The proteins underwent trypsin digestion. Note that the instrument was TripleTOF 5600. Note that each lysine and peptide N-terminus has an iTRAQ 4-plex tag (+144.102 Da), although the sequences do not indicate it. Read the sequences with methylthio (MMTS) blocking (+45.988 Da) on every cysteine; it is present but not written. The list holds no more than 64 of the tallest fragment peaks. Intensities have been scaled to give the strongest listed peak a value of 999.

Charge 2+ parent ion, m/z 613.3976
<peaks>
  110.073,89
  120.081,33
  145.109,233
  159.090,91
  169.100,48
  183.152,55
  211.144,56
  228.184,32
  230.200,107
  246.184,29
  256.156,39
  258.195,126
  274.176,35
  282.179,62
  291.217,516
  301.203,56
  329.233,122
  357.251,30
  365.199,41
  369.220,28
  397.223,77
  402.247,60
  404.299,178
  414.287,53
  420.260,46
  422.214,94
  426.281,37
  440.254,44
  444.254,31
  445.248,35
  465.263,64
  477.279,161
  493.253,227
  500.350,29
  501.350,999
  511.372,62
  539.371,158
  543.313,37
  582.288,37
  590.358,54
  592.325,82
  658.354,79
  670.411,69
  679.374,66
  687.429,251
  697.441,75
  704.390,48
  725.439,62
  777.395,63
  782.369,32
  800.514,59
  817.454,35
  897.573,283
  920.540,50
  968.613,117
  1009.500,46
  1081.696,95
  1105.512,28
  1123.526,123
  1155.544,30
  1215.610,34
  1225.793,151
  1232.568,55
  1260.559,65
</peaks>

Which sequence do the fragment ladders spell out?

Converting the precursor at m/z 613.3976 (2+) to neutral mass gives 1224.781 Da.

Take water plus a proton (19.018) as the start and read the y series from the C-terminus:
y1 291.217: +272.199 = K(+144.10)
y2 404.299: +113.082 = L/I
y3 501.350: +97.051 = P
y4 687.429: +186.079 = W
y5 800.514: +113.085 = L/I
y6 897.573: +97.059 = P
y7 968.613: +71.040 = A
Intact peptide (MH+) less the final y ion: 257.17 = L/I with the terminal +144.10

Series: b; read from: N-terminus; start: a proton (1.007):
b1 258.195: +257.188 = L/I with the terminal +144.10
b2 329.233: +71.038 = A
b3 426.281: +97.048 = P
b4 539.371: +113.090 = L/I
b5 725.439: +186.068 = W
Taking water and the last b ion from MH+ leaves 482.34 = a gap of unknown composition

Assigned peptide IAPLWPLK, theoretical mass 1224.784 Da. The ladders do not distinguish L from I.

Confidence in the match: 99%
Annotated peaks: 145.109 is intact tag; 159.090 is imm. W; 169.100 is internal AP; 183.152 is internal PL-28; 211.144 is internal PL; 230.200 is a(1); 258.195 is b(1); 291.217 is y(1); 329.233 is b(2); 397.223 is internal PLW; 404.299 is y(2); 426.281 is b(3); 501.350 is y(3); 511.372 is a(4); 539.371 is b(4); 670.411 is y(4)-17; 687.429 is y(4); 725.439 is b(5); 800.514 is y(5); 897.573 is y(6); 968.613 is y(7); 1225.793 is p
Likely co-fragmented peptide: GYGAVSGGTDNHLFLLNLGEK (4+, m/z 613.33): 420.260 is y(2); 422.214 is b(3); 477.279 is y(3); 493.253 is b(4); 592.325 is b(5)